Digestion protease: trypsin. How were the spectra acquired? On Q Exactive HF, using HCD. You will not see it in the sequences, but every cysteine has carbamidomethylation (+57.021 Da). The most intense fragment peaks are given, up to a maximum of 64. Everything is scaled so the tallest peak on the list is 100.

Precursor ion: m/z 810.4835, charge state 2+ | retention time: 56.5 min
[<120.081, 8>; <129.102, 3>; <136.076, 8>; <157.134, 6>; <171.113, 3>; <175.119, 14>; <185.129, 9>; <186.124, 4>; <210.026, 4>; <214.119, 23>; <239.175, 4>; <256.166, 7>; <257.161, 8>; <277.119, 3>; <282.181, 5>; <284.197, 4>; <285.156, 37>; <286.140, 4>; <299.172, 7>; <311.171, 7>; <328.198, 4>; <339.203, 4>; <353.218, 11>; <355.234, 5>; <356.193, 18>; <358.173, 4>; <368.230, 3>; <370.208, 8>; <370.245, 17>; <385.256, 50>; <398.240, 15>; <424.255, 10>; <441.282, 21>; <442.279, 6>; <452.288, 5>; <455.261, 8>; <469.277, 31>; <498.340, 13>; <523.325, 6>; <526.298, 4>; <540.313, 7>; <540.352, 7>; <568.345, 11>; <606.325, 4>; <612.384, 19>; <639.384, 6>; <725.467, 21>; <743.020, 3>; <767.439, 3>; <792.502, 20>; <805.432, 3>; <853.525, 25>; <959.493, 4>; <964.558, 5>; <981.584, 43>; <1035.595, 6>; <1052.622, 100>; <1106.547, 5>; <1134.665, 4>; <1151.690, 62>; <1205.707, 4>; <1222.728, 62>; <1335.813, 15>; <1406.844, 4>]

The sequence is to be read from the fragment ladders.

The neutral mass is 1618.952 Da for the 2+ precursor at m/z 810.4835.

y series, read from the C-terminus, beginning at water plus a proton (19.018):
y1 175.119: +156.101 = R
y3 385.256: +210.137 = a gap that fits L/I + P (order open)
y4 498.340: +113.084 = L/I
y5 612.384: +114.044 = N
y6 725.467: +113.083 = L/I
y7 853.525: +128.058 = Q
y8 981.584: +128.059 = Q
y9 1052.622: +71.038 = A
y10 1151.690: +99.068 = V
y11 1222.728: +71.038 = A
y12 1335.813: +113.085 = L/I
y13 1406.844: +71.031 = A
The gap from the last y ion to the whole peptide (MH+) is 213.12, which corresponds to a gap that fits G + R, or N + V (order open)

The b ions, taken from the N-terminus, build up from a proton (1.007):
b 214.119: +213.112 = a gap that fits G + R, or N + V (order open)
b 285.156: +71.037 = A
b 398.240: +113.084 = L/I
b 469.277: +71.037 = A
b 568.345: +99.068 = V
b 639.384: +71.039 = A
b 767.439: +128.055 = Q

Reading, N- to C-terminus: {213.112}ALAVAQQLNL{210.137}R (unresolved stretches are given as masses). L stands for leucine or isoleucine, which have the same mass.

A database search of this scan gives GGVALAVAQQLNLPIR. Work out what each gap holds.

213.112: GGV, 213.111 by calculation
210.137: PI, 210.137 by calculation
The peptide's calculated mass is 1618.952 Da.

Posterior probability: 99%
Explained peaks:
ion	m/z
y9	1052.62
y10	1151.69
y11	1222.73
y3	385.26
y8	981.58
b4	285.16
b6	469.28
y7	853.53
b3	214.12
a6	441.28
y6	725.47
y5	612.38
int. QLN	356.19
a5	370.25
b5	398.24
y12	1335.81
y1	175.12
y4	498.34
b7	568.35
int. AL	185.13
a4	257.16
int. QQL	370.21
int. VAQ	299.17
a7	540.35
int. ALA	256.17
y9-NH3	1035.60
int. AL-CO	157.13
b8	639.38
y8-NH3	964.56
int. VALA	355.23
y13	1406.84
int. VAL	284.20
a3	186.12
y11-NH3	1205.71
y10-NH3	1134.67
b9	767.44
y3-NH3	368.23
int. VA	171.11